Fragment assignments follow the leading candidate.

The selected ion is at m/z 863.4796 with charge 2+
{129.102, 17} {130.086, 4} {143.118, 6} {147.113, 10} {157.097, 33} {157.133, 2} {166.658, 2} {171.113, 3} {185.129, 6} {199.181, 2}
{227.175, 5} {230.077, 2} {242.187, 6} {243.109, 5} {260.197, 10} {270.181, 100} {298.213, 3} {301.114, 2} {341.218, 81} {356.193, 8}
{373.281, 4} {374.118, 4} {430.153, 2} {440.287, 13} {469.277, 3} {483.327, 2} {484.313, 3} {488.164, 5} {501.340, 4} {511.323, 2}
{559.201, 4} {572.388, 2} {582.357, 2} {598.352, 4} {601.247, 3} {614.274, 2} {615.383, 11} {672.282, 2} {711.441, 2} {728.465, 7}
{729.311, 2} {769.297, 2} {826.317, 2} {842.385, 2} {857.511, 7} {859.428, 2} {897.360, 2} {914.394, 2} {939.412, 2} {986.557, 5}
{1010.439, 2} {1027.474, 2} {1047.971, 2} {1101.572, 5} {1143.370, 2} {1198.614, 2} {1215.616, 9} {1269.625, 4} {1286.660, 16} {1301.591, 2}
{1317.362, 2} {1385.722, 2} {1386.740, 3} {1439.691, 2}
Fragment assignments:
147.113: y(1) +K
260.197: y(2) +L
373.281: y(3) +L
501.340: y(4) +Q
615.383: y(5) +N
728.465: y(6) +L
857.511: y(7) +E
986.557: y(8) +E
1101.572: y(9) +D
1215.616: y(10) +N
1286.660: y(11) +A
1385.722: y(12) +V
157.097: b(1) +[Carbamyl]-L
270.181: b(2) +L
341.218: b(3) +A
440.287: b(4) +V
511.323: b(5) +A
130.086: y(1)-NH3
483.327: y(4)-H2O
484.313: y(4)-NH3
598.352: y(5)-NH3
711.441: y(6)-NH3
1269.625: y(11)-NH3
129.102: a(1)
242.187: a(2)
143.118: int AV-CO
157.133: int LA-CO
171.113: int AV
185.129: int LA
199.181: int LL-CO
227.175: int LL
230.077: int ND
243.109: int NQ
301.114: int AND
356.193: int LNQ
374.118: int DEE
430.153: int ANDE
469.277: int LNQL
488.164: int NDEE
Candidates:
  [Carbamyl]-LLAVANDEELNQLLK	99%
Monoisotopic mass: 1724.9309 Da
Precursor mass error: +8.0 ppm
Share of listed intensity explained: 89%
Bonds covered: 14 of 14
Observed mass: 1724.945 Da
Stretches of unproven order: none

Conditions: The biological source of the sample is Homo sapiens. Fragmentation = HCD.